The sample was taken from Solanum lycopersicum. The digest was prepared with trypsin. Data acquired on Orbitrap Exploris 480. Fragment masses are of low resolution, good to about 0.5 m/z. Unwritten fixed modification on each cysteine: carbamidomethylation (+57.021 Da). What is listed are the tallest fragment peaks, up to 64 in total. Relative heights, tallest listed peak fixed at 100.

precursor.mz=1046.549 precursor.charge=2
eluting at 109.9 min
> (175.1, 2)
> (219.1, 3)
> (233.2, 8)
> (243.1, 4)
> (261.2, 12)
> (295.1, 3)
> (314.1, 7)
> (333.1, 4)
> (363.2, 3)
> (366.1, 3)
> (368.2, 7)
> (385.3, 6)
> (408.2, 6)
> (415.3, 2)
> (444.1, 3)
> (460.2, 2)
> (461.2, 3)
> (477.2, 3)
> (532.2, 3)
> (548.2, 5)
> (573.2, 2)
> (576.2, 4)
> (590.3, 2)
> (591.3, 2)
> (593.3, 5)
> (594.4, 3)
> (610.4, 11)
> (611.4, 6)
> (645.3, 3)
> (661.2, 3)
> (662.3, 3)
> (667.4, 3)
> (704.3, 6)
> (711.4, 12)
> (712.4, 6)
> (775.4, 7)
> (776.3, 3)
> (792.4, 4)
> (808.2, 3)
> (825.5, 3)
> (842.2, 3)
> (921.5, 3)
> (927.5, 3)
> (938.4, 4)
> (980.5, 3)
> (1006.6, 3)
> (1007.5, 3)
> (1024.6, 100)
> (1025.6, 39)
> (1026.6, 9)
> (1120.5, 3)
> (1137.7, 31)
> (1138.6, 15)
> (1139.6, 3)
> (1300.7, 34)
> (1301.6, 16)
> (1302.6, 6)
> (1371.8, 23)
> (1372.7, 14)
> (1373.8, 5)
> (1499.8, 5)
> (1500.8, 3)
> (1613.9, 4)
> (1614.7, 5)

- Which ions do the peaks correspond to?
  175.1	y1
385.3	y3
610.4	y5
711.4	y6
1024.6	y9
1137.7	y10
1300.7	y11
1371.8	y12
1499.8	y13
1613.9	y14
261.2	b2
408.2	b3
792.4	b7
368.2	y3-NH3
1006.6	y9-H2O
243.1	b2-H2O
461.2	b4-H2O
576.2	b5-NH3
704.3	b6-NH3
775.4	b7-NH3
938.4	b8-NH3
233.2	a2
712.4	y6 M+1
776.3	b7-NH3 M+1
1025.6	y9 M+1
1138.6	y10 M+1
1301.6	y11 M+1
1372.7	y12 M+1
1500.8	y13 M+1
1614.7	y14 M+1

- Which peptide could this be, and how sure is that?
  1) IFFANQAYLPSETPQPLR - 99%

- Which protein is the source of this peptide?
  Linoleate 9S-lipoxygenase B (LOX1.2, P38416), residues 155 to 172; the same sequence is also encoded elsewhere (other genes: 3).